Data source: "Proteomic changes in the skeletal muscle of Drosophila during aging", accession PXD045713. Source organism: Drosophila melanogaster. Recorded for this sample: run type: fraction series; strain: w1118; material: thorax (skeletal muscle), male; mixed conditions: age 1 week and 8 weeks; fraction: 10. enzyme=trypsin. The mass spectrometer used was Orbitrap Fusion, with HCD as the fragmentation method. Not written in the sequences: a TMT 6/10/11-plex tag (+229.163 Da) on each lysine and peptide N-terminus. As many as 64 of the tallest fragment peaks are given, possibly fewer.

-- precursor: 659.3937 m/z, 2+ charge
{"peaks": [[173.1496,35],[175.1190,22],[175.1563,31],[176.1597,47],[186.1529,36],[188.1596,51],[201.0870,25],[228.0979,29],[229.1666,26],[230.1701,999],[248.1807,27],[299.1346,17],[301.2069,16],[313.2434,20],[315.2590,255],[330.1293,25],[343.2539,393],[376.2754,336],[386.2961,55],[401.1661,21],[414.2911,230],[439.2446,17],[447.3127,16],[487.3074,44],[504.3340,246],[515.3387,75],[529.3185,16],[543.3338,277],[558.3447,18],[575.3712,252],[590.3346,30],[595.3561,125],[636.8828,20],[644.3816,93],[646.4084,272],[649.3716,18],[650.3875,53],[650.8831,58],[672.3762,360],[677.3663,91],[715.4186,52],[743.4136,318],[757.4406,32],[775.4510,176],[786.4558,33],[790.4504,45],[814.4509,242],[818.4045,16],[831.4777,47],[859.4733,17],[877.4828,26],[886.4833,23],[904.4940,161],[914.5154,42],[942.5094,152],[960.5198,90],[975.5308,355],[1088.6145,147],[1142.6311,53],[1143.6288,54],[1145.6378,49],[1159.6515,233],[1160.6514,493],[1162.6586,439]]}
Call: LAEEAAQK - 99%
Modifications: only the fixed ones
Species: Drosophila melanogaster
Measured neutral mass: 1316.773 Da
Order not shown by the fragments: none
Fragment assignments:
376.2754 → y1
504.3340 → y2
575.3712 → y3
646.4084 → y4
775.4510 → y5
904.4940 → y6
975.5308 → y7
343.2539 → b1
414.2911 → b2
543.3338 → b3
672.3762 → b4
743.4136 → b5
814.4509 → b6
942.5094 → b7
487.3074 → y2-NH3
558.3447 → y3-NH3
757.4406 → y5-H2O
886.4833 → y6-H2O
315.2590 → a1
386.2961 → a2
515.3387 → a3
644.3816 → a4
715.4186 → a5
786.4558 → a6
914.5154 → a7
650.3875 → precursor-H2O++
650.8831 → precursor-NH3++
201.0870 → AE internal
330.1293 → AEE internal
401.1661 → AEEA internal
230.1701 → whole tag